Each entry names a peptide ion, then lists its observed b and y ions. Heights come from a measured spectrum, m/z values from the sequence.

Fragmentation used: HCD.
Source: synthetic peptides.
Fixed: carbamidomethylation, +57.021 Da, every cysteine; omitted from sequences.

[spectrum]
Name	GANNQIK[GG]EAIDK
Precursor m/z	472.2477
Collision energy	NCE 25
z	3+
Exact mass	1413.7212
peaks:
129.07 → 33 "b2";
147.11 → 13 "y1";
223.63 → 1 "y4²⁺";
243.11 → 9 "b3";
262.14 → 34 "y2";
357.15 → 18 "b4";
375.22 → 22 "y3";
409.22 → 100 "y6²⁺";
420.72 → 3 "b7²⁺";
446.26 → 41 "y4";
465.77 → 39 "y7²⁺";
485.21 → 16 "b5";
529.80 → 7 "y8²⁺";
575.30 → 88 "y5";
586.82 → 40 "y9²⁺";
598.29 → 17 "b6";
643.84 → 94 "y10²⁺";
679.36 → 2 "y11²⁺";
817.44 → 31 "y6";
930.53 → 16 "y7";
1040.51 → 2 "b9";
1058.58 → 6 "y8"

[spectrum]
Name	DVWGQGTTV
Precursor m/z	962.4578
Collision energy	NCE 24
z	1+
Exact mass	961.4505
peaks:
215.10 → 4 "b2";
377.20 → 4 "y4";
401.18 → 25 "b3";
458.20 → 26 "b4";
505.26 → 32 "y5";
562.28 → 79 "y6";
586.26 → 57 "b5";
643.28 → 39 "b6";
744.33 → 56 "b7";
748.36 → 100 "y7";
845.38 → 34 "b8"

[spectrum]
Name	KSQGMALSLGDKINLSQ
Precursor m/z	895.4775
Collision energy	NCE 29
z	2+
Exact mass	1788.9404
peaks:
147.08 → 100 "y1";
216.13 → 15 "b2";
234.11 → 64 "y2";
344.19 → 11 "b3";
347.19 → 14 "y3";
461.24 → 20 "y4";
532.25 → 30 "b5";
603.29 → 33 "b6";
665.36 → 24 "b13²⁺";
702.41 → 17 "y6";
716.38 → 68 "b7";
722.38 → 51 "b14²⁺";
778.93 → 54 "b15²⁺";
803.41 → 31 "b8";
817.44 → 8 "y7";
822.44 → 74 "b16²⁺";
874.46 → 39 "y8";
916.49 → 44 "b9";
973.51 → 11 "b10";
987.55 → 17 "y9";
1074.58 → 43 "y10";
1088.54 → 44 "b11";
1187.66 → 20 "y11";
1216.64 → 18 "b12";
1258.70 → 18 "y12";
1329.72 → 14 "b13";
1443.76 → 10 "b14"

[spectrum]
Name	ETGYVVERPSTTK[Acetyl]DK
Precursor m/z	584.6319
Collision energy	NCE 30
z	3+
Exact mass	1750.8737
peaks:
147.11 → 6 "y1";
231.10 → 3 "b2";
262.14 → 6 "y2";
288.12 → 2 "b3";
432.25 → 3 "y3";
487.77 → 7 "y8²⁺";
552.29 → 29 "y9²⁺";
601.82 → 100 "y10²⁺";
651.36 → 93 "y11²⁺";
732.89 → 12 "y12²⁺";
761.40 → 40 "y13²⁺";
811.92 → 5 "y14²⁺";
818.43 → 7 "y7"

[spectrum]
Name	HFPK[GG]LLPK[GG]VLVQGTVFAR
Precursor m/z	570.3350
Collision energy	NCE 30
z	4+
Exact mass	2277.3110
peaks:
175.12 → 6 "y1";
246.16 → 5 "y2";
246.65 → 2 "y4²⁺";
285.13 → 37 "b2";
312.67 → 2 "b4²⁺";
369.21 → 11 "b5²⁺";
389.71 → 2 "y7²⁺";
393.22 → 29 "y3";
425.75 → 20 "b6²⁺";
474.28 → 2 "b7²⁺";
492.29 → 18 "y4";
593.34 → 11 "y5";
595.35 → 4 "b8²⁺";
596.35 → 2 "b14³⁺";
624.33 → 13 "b4";
629.37 → 1 "b15³⁺";
644.88 → 11 "b9²⁺";
650.36 → 58 "y6";
666.39 → 4 "y11²⁺";
701.42 → 13 "b10²⁺";
714.92 → 100 "y12²⁺";
737.41 → 17 "b5";
750.96 → 6 "b11²⁺";
771.46 → 6 "y13²⁺";
778.42 → 28 "y7";
843.50 → 1 "b13²⁺";
850.49 → 21 "b6";
877.49 → 9 "y8";
990.57 → 8 "y9";
1089.64 → 8 "y10"

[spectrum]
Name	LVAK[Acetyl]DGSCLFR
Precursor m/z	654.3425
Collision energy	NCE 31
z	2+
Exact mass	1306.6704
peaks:
175.12 → 8 "y1";
213.16 → 36 "b2";
284.20 → 7 "b3";
322.19 → 8 "y2";
435.27 → 9 "y3";
454.30 → 1 "b4";
512.75 → 18 "y8²⁺";
548.27 → 8 "y9²⁺";
595.30 → 7 "y4";
597.80 → 3 "y10²⁺";
682.33 → 5 "y5";
739.36 → 53 "y6";
854.38 → 98 "y7";
1024.49 → 36 "y8";
1095.53 → 100 "y9";
1194.59 → 6 "y10"

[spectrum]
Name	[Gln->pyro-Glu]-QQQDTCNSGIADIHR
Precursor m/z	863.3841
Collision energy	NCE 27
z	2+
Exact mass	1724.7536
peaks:
175.12 → 56 "y1";
240.10 → 30 "b2";
312.18 → 71 "y2";
368.16 → 34 "b3";
425.26 → 66 "y3";
483.18 → 32 "b4";
540.29 → 48 "y4";
571.77 → 9 "y10²⁺";
584.23 → 79 "b5";
611.33 → 100 "y5";
622.30 → 52 "y11²⁺";
679.81 → 22 "y12²⁺";
724.41 → 17 "y6";
743.84 → 19 "y13²⁺";
781.43 → 66 "y7";
858.30 → 6 "b7";
868.46 → 69 "y8";
945.34 → 30 "b8";
982.51 → 65 "y9";
1002.36 → 6 "b9";
1115.44 → 9 "b10";
1142.54 → 62 "y10";
1243.58 → 39 "y11";
1358.61 → 26 "y12";
1551.65 → 13 "b14"

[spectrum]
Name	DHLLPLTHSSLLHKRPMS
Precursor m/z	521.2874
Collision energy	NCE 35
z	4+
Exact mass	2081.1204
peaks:
106.05 → 15 "y1";
240.13 → 2 "b4²⁺";
253.09 → 100 "b2";
288.66 → 5 "b5²⁺";
309.67 → 2 "y5²⁺";
334.14 → 7 "y3";
366.18 → 46 "b3";
378.20 → 29 "y6²⁺";
395.73 → 2 "b7²⁺";
431.57 → 32 "y11³⁺";
434.74 → 5 "y7²⁺";
464.26 → 5 "b8²⁺";
465.25 → 17 "y12³⁺";
479.26 → 49 "b4";
488.94 → 2 "b13³⁺";
490.24 → 21 "y4";
507.77 → 5 "b9²⁺";
531.64 → 3 "b14³⁺";
534.80 → 9 "y9²⁺";
535.30 → 66 "y14³⁺";
551.29 → 7 "b10²⁺";
572.99 → 11 "y15³⁺";
576.31 → 13 "b5";
578.32 → 44 "y10²⁺";
607.83 → 7 "b11²⁺";
610.69 → 2 "y16³⁺";
618.34 → 34 "y5";
646.85 → 37 "y11²⁺";
664.37 → 2 "b12²⁺";
689.40 → 9 "b6";
697.37 → 30 "y12²⁺";
753.91 → 10 "y13²⁺";
755.40 → 13 "y6";
790.45 → 3 "b7";
802.44 → 23 "y14²⁺";
868.48 → 3 "y7";
1068.60 → 3 "y9";
1155.63 → 4 "y10"

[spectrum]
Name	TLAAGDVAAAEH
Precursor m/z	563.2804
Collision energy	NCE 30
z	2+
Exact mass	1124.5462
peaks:
156.08 → 13 "y1";
215.14 → 83 "b2";
285.12 → 11 "y2";
286.18 → 44 "b3";
356.16 → 14 "y3";
357.21 → 4 "b4";
427.19 → 16 "y4";
456.21 → 4 "y10²⁺";
498.23 → 25 "y5";
597.30 → 16 "y6";
712.33 → 9 "y7";
769.35 → 49 "y8";
840.38 → 46 "y9";
911.42 → 100 "y10"

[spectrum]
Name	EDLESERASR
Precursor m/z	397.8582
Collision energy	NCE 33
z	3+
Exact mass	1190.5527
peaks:
175.12 → 7 "y1";
245.08 → 3 "b2";
245.15 → 12 "y4²⁺";
262.15 → 4 "y2";
309.67 → 7 "y5²⁺";
333.19 → 9 "y3";
353.19 → 91 "y6²⁺";
417.71 → 100 "y7²⁺";
474.25 → 57 "y8²⁺";
531.76 → 20 "y9²⁺"

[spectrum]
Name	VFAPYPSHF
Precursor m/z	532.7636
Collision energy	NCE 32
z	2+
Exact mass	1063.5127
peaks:
166.09 → 33 "y1";
247.14 → 73 "b2";
303.15 → 28 "y2";
318.18 → 10 "b3";
374.18 → 34 "y6²⁺";
390.18 → 6 "y3";
409.70 → 4 "y7²⁺";
487.23 → 100 "y4";
650.29 → 25 "y5";
747.35 → 37 "y6";
818.38 → 27 "y7"

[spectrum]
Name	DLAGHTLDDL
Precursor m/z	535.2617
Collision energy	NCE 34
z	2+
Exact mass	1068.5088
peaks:
132.10 → 86 "y1";
229.12 → 100 "b2";
247.13 → 48 "y2";
300.16 → 6 "b3";
357.18 → 1 "b4";
362.16 → 5 "y3";
412.20 → 2 "b8²⁺";
494.24 → 31 "b5";
576.29 → 5 "y5";
595.28 → 63 "b6";
708.37 → 12 "b7";
713.35 → 12 "y6";
770.37 → 16 "y7";
823.39 → 57 "b8";
841.41 → 56 "y8";
938.42 → 47 "b9"